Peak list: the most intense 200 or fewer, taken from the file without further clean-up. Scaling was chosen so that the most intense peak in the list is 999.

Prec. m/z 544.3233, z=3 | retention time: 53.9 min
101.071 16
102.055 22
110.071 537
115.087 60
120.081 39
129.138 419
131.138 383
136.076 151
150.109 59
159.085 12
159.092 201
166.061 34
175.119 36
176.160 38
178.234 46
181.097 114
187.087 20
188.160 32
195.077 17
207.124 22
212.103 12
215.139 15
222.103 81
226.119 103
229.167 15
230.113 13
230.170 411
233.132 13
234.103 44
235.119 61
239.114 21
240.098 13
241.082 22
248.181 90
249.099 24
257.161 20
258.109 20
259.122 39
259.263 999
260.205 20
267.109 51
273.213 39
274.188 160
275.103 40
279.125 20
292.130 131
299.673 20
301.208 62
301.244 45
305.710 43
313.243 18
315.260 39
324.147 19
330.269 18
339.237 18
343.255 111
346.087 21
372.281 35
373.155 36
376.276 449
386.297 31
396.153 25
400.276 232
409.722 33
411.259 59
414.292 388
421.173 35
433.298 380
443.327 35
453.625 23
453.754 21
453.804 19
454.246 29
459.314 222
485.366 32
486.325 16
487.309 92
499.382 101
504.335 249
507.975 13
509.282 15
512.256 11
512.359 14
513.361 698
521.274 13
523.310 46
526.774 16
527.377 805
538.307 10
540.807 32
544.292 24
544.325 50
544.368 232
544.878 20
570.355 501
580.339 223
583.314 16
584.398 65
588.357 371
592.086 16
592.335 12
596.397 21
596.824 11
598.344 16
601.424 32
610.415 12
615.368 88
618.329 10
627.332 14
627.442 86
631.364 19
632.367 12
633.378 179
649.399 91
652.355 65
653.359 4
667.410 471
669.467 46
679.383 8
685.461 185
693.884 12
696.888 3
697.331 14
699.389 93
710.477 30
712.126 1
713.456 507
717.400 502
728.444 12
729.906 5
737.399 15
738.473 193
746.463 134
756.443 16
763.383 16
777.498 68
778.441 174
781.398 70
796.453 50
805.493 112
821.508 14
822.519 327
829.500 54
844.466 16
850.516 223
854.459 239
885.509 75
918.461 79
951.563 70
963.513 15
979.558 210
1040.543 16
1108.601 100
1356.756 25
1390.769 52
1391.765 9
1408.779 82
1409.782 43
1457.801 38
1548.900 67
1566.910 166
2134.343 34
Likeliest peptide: [TMT6plex]-AVLPQM[Oxidation]LEQK[TMT6plex]
Confidence in the match: secure
Chemical formula: C67[13C]8H129N15[15N]2O20S; Monoisotopic mass: 1629.9530 Da; Share of listed intensity explained: 25%; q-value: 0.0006
Labelled peaks: Q immonium 101.071, E immonium 102.055, reporter 129.138, reporter 131.138, whole tag 230.170, a1 273.213, b1 301.208, a2 372.281, y1 376.276, b2 400.276, a3 485.366, y2-H2O 486.325, y2-NH3 487.309, y2 504.335, b3 513.361, parent+++ 544.325, b4 610.415, y3-H2O 615.368, y3 633.378, a5 710.477, b5 738.473, y4 746.463, b6-CH4SO 821.508, y5-CH4SO 829.500, b6 885.509
Probable second peptide in the scan: [TMT6plex]-LALWHEEM[Oxidation]K[TMT6plex] [z=3] - b2 414.292, y2 523.310, b3 527.377, y3 652.355, b4 713.456, y4 781.398, b5 850.516, y5 918.461, b6 979.558, b7 1108.601

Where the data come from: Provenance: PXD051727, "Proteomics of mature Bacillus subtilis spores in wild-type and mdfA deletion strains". Sample organism: Bacillus subtilis PY79. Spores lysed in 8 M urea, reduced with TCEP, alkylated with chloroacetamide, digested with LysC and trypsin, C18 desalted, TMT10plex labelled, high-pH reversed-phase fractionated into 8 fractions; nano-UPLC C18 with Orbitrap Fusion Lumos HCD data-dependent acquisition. Protease for the digest: trypsin.